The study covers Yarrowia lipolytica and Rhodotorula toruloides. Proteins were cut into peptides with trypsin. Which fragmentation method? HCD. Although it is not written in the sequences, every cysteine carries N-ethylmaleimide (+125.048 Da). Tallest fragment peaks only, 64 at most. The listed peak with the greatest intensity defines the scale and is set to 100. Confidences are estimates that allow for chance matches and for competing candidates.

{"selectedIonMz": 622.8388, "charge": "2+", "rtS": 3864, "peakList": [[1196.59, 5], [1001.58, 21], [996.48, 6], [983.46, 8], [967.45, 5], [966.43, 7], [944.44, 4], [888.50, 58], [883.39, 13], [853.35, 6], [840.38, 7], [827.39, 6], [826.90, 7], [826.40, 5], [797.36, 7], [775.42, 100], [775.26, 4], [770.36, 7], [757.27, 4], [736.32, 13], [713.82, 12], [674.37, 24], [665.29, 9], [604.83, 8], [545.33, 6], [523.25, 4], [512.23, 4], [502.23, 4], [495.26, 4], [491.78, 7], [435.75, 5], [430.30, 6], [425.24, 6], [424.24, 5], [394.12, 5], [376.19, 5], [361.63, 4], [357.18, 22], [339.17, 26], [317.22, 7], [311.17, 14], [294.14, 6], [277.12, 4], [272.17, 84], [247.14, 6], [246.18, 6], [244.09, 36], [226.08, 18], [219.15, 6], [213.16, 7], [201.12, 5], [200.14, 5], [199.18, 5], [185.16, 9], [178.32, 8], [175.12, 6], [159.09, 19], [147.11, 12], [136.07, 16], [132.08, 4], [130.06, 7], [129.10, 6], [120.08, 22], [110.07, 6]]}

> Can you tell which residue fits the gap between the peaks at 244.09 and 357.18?
The match is leucine or isoleucine (L/I): gap 113.09, residue mass 113.08.

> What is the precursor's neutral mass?
1243.663 Da, from (m/z − 1.00728) × 2.

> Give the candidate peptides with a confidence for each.
ENLLTEDLAVK
Reliability: 99%
Runners-up: none found

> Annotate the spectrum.
129.10 [y1-18]; 147.11 [y1]; 226.08 [b2-18]; 244.09 [b2]; 246.18 [y2]; 317.22 [y3]; 339.17 [b3-18]; 357.18 [b3]; 430.30 [y4]; 435.75 [y8-18^2]; 545.33 [y5]; 674.37 [y6]; 775.42 [y7]; 797.36 [b7-18]; 888.50 [y8]; 1001.58 [y9]

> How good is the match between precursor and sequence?
m/z (calc) = 622.8403; error = -2.4 ppm.